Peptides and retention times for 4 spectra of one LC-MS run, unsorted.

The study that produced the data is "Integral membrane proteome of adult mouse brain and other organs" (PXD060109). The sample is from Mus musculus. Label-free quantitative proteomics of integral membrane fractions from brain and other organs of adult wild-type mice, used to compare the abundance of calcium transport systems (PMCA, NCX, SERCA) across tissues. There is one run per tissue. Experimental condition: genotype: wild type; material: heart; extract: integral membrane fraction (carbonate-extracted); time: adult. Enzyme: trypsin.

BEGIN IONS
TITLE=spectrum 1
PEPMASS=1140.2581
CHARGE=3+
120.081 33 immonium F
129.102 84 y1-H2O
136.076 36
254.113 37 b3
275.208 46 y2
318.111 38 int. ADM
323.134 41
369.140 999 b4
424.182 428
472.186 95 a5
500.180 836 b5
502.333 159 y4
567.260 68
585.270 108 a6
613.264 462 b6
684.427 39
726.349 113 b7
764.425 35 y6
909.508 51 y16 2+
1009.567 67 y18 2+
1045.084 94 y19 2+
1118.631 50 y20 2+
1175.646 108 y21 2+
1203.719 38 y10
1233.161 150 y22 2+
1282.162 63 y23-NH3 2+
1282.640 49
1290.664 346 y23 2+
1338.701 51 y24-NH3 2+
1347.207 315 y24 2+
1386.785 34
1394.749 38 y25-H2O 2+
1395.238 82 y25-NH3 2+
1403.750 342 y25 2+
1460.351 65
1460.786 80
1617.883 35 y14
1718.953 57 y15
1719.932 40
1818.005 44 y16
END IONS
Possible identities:
1) [-17.0265]-QAADMILLDDNFASIVTGVEEGRLIFDNLKK	firm
RT: 148.4 min

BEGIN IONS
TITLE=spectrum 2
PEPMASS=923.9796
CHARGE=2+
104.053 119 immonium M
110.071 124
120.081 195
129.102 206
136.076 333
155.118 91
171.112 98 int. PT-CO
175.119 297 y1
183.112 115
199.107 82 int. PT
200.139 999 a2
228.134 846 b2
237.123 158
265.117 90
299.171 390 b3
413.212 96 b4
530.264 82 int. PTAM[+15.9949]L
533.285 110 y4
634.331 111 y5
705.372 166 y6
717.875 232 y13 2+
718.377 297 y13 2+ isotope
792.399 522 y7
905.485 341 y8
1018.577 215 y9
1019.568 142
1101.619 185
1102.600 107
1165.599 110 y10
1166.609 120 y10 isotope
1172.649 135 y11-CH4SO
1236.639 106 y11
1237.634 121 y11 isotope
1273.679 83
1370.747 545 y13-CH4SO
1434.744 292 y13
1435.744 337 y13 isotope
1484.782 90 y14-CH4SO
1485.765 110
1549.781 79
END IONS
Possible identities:
1) NIANPTAM[+15.9949]LLSATNMLR	firm
RT: 127.9 min

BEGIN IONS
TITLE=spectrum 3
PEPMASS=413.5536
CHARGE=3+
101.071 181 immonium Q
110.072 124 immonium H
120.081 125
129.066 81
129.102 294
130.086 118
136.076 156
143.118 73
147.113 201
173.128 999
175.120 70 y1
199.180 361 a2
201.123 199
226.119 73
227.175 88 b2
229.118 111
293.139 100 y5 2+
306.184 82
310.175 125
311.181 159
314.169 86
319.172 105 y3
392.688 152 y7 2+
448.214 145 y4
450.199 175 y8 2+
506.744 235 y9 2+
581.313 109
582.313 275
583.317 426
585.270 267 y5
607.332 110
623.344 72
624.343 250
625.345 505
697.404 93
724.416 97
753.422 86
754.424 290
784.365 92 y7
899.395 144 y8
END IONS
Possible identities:
1) ILLDAQHESGR	firm
RT: 48.7 min

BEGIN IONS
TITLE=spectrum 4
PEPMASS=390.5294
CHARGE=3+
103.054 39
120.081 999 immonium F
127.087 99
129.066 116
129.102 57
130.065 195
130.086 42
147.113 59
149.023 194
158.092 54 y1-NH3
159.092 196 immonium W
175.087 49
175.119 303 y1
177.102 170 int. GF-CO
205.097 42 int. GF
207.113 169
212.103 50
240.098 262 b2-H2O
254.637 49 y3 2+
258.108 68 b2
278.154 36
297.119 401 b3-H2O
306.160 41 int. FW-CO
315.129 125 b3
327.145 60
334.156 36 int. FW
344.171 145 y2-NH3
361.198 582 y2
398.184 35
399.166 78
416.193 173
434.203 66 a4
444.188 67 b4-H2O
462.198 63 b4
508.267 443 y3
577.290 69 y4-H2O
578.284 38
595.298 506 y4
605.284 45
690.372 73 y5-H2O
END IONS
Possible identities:
1) EQGFLSFWR	firm
RT: 110.9 min